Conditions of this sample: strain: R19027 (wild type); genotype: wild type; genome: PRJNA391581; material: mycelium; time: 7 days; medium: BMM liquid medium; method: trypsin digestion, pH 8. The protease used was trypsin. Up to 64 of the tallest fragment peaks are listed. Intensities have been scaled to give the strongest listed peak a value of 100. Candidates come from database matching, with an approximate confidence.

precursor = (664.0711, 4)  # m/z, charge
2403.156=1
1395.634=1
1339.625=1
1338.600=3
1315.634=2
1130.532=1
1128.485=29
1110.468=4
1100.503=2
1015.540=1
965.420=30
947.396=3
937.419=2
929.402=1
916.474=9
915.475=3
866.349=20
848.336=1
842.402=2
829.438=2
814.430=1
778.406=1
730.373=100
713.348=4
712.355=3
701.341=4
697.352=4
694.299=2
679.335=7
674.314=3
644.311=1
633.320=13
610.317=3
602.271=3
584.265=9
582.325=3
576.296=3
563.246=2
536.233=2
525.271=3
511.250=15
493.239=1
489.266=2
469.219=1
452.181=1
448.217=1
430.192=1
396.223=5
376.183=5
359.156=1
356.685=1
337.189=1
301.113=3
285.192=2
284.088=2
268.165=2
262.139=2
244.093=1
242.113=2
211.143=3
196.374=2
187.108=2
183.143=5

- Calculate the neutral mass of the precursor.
  2652.255 Da, found by subtracting 1.00728 from the m/z and multiplying the difference by 4.

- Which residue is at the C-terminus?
  K (lysine).

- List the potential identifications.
  KDYEGTGDVYPLGQDVSVPGSLNDK
Probability correct: 99%
Could also be: none

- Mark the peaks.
  187.108 int. VS
211.143 int. PL
242.113 int. PGS
244.093 int. QD
262.139 y2
268.165 int. PLG
301.113 int. GQD
356.685 y7-H2O 2+
359.156 y3-NH3
376.183 y3
396.223 int. PLGQ
430.192 int. QDVS
489.266 y4
511.250 int. PLGQD
536.233 b4
576.296 y5
584.265 int. PGSLND
610.317 int. PLGQDV
633.320 y6
694.299 b6
712.355 y7-H2O
713.348 y7-NH3
730.373 y7
829.438 y8
848.336 b8-H2O
866.349 b8
916.474 y9
937.419 a9
947.396 b9-H2O
965.420 b9
1015.540 y10
1110.468 b10-H2O
1128.485 b10
1130.532 b22-H2O 2+
1315.634 y13
1338.600 b12
1395.634 b13

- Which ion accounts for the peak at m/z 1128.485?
  The peak at m/z 1128.485 belongs to b10, i.e. the first 10 residues (KDYEGTGDVY), charge 1+.

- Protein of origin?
  APP protein (app, Q50JB7), residues 16 to 40.

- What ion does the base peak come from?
  m/z 730.373 is labelled y7, which refers to the last 7 residues (PGSLNDK), charge 1+.